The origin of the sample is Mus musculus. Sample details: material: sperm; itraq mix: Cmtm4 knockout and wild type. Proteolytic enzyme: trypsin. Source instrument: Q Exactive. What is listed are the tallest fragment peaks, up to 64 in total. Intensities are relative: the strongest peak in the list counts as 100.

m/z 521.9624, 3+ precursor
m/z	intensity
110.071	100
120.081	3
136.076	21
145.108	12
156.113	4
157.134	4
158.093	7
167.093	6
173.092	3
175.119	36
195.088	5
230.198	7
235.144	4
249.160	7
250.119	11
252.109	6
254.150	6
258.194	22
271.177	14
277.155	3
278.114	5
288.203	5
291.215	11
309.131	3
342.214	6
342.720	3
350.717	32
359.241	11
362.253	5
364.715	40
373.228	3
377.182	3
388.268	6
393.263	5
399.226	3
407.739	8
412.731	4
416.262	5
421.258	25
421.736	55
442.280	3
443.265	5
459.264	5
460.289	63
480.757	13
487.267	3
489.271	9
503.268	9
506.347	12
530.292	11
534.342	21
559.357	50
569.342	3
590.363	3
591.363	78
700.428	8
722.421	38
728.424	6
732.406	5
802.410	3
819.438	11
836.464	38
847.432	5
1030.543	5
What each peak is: 175.119 y1, 288.203 y2, 359.241 y3, 460.289 y4, 559.357 y5, 722.421 y6, 836.464 y7, 487.267 y8²⁺, 1030.543 y9, 258.194 b1, 421.258 b2, 534.342 b3, 591.363 b4, 728.424 b5, 364.715 b5²⁺, 421.736 b6²⁺, 503.268 b7²⁺, 158.093 y1-NH3, 271.177 y2-NH3, 342.214 y3-NH3, 442.280 y4-H2O, 443.265 y4-NH3, 819.438 y7-NH3, 412.731 b6-H2O²⁺, 230.198 a1, 393.263 a2, 506.347 a3, 700.428 a5, 167.093 int(GH-CO), 173.092 int(TA), 195.088 int(GH), 249.160 int(YL-CO), 250.119 int(NY-CO), 252.109 int(HN), 277.155 int(YL), 278.114 int(NY), 309.131 int(GHN), 377.182 int(NYV), 110.071 immonium H, 136.076 immonium Y, 145.108 whole tag
Proposed peptide: (+144.10)-LYLGHNYVTAIR, 99%
Mods: an iTRAQ 4-plex tag on the N-terminus; Calculated monoisotopic mass: 1562.8691 Da; Precursor mass error: -2.4 ppm; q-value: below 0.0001; Protein match: Serotransferrin (Tf, Q921I1); Position in protein: 332-343; Taxon: Mus musculus; Order not shown by the fragments: none